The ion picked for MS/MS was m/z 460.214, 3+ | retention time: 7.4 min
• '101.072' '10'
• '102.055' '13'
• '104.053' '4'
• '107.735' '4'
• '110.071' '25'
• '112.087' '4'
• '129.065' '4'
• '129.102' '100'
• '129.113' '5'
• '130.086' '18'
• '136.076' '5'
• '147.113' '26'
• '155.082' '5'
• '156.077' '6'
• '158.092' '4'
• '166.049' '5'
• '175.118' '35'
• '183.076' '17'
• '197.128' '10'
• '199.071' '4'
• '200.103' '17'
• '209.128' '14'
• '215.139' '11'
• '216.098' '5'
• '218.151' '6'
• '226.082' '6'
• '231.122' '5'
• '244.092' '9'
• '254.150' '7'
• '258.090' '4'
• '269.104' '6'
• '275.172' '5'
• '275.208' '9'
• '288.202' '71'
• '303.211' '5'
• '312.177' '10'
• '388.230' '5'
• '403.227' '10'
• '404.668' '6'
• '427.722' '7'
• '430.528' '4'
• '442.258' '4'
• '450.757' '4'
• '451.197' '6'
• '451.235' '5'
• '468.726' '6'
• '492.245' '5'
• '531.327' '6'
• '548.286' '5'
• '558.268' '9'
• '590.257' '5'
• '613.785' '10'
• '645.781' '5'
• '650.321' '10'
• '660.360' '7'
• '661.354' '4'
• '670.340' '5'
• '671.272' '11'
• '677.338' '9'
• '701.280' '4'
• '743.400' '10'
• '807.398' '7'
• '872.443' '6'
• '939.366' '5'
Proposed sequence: AQNEEM(+15.99)EKDLR (prob. 99%)
Modifications: oxidation on M6 | Molecular formula: C54H91N17O23S | Calculated mass: 1377.6194 Da | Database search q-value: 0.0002 | Precursor neutral mass: 1377.620 Da | Order not fixed by the main ion series: A1-Q2, N3-E4
Peak annotations: 288.20 [y2]; 175.12 [y1]; 183.08 [b2-NH3]; 200.10 [b2]; 102.06 [imm(E)]; 101.07 [imm(Q)]; 743.40 [y6-CH4SO]; 403.23 [y3]; 807.40 [y6]; 660.36 [y5]; 468.73 [y7^2]; 531.33 [y4]; 872.44 [y7-CH4SO]; 645.78 [y10-NH3^2]; 129.11 [imm(R)]; 104.05 [imm(M)]; 158.09 [y1-NH3]; 112.09 [imm(R-NH3)]

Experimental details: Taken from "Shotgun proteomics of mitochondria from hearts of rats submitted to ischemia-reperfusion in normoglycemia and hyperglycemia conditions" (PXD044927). Biological source: Rattus norvegicus. The sample: material: cardiac mitochondria; treatment: ex vivo ischemia-reperfusion; medium: hyperglycemic Krebs-Henseleit buffer. Digestion was done with trypsin. The mass spectrometer used for acquisition was Q Exactive HF.